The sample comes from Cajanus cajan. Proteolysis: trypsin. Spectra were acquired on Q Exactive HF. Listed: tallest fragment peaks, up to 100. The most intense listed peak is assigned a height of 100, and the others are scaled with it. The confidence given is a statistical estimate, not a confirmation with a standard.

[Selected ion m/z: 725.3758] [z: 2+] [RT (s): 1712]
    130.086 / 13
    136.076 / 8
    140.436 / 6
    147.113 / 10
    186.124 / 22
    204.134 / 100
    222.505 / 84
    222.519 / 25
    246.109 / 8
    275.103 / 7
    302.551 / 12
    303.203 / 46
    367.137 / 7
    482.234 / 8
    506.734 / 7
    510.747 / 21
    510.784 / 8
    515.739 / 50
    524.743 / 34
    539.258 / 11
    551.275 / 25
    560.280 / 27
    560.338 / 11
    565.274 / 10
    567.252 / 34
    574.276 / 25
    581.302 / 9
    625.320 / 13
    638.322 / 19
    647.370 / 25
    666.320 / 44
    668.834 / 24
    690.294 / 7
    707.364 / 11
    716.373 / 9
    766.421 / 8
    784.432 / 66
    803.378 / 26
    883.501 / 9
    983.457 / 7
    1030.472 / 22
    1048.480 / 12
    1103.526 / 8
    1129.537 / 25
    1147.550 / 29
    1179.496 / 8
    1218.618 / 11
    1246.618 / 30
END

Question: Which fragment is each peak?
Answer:
130.086,y1-17
147.113,y1
186.124,y2-18
204.134,y2
246.109,internal SGT
303.203,y3
367.137,internal GGDH
510.784,y10^2
515.739,b11-18^2
524.743,b11^2
539.258,a6
560.338,y6
565.274,b12-18^2
567.252,b6
574.276,b12^2
625.320,y13^2
638.322,a7
647.370,y7
666.320,b7
668.834,y14^2
716.373,precursor-18^2
766.421,y8-18
784.432,y8
803.378,b8
883.501,y9
1030.472,b11-18
1048.480,b11
1129.537,b12-18
1147.550,b12
1218.618,a13
1246.618,b13

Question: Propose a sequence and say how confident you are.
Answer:
* LSGGDHVHSGTVVGK: 99%

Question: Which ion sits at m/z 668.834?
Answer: m/z 668.834 is labelled y14^2, which refers to the last 14 residues (SGGDHVHSGTVVGK), charge 2+.

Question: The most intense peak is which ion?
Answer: Identity of m/z 204.134: y2 - the last 2 residues (GK), charge 1+.